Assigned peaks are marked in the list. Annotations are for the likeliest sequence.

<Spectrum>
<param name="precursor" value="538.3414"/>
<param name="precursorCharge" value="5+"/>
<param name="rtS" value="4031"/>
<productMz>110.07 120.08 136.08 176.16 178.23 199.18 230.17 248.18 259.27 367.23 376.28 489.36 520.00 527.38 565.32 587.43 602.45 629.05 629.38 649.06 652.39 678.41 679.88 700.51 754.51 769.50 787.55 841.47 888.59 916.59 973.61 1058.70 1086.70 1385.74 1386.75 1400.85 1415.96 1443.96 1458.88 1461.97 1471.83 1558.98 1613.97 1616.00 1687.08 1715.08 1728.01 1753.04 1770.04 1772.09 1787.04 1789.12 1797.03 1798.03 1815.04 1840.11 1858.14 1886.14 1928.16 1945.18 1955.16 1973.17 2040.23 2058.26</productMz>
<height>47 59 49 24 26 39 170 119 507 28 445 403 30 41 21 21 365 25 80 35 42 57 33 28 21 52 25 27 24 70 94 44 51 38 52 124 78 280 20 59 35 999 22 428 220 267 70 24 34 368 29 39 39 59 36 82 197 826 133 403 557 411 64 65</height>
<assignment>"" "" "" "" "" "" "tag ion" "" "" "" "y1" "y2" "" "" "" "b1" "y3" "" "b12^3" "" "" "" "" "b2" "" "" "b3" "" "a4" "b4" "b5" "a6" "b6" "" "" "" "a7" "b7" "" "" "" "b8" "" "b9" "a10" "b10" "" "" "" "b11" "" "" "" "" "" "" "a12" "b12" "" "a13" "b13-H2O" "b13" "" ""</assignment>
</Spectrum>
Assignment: [TMT6plex]-K[TMT6plex]LSEGIK[TMT6plex]N[Deamidated]GVGNSILIK[TMT6plex], 0.70; alternatively [TMT6plex]-K[TMT6plex]LSEGIK[TMT6plex]NGVGN[Deamidated]SILIK[TMT6plex], 0.20
The site of the modification is ambiguous.
Precursor neutral mass: 2686.671 Da

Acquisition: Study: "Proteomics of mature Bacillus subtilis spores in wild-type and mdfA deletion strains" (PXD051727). Sample organism: Bacillus subtilis PY79. Recorded for this sample: strain: PY79; material: mature spores; extract: high pH reversed-phase peptide fraction; fraction: 7. The proteins had been digested by trypsin. Instrument of acquisition: Orbitrap Fusion.